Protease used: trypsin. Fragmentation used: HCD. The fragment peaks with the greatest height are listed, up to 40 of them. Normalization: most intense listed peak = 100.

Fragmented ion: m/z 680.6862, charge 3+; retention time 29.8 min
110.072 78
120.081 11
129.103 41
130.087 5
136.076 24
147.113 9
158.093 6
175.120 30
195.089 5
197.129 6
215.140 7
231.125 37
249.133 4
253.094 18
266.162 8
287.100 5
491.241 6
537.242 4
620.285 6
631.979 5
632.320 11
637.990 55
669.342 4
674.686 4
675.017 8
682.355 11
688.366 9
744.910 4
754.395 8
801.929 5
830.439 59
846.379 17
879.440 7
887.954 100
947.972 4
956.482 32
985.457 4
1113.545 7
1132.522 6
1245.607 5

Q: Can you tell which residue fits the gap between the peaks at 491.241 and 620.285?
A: Spacing 129.044 -> glutamate (E), residue mass 129.043.

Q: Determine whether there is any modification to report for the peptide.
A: No, none.

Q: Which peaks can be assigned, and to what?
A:
y1 +R	175.120
y4 +NAM	491.241
y5 +E	620.285
y7 +PE	846.379
y11++	688.366
y12++ +I	744.910
y13++ +N	801.929
y14++ +G	830.439
y15++ +D	887.954
y16++ +H	956.482
y16+++	637.990
b2 +KH	266.162
y1-NH3	158.093
y8-NH3	985.457
y9-NH3	1132.522
y10-NH3	1245.607
y15-NH3++	879.440
y16-NH3++	947.972
b2-NH3	249.133
precursor-H2O+++	674.686
precursor-NH3+++	675.017
HD internal	253.094
DGN internal	287.100
H immonium	110.072
F immonium	120.081

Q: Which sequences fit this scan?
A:
1. KHDGNILLFRPEENAMR (confidence 99%)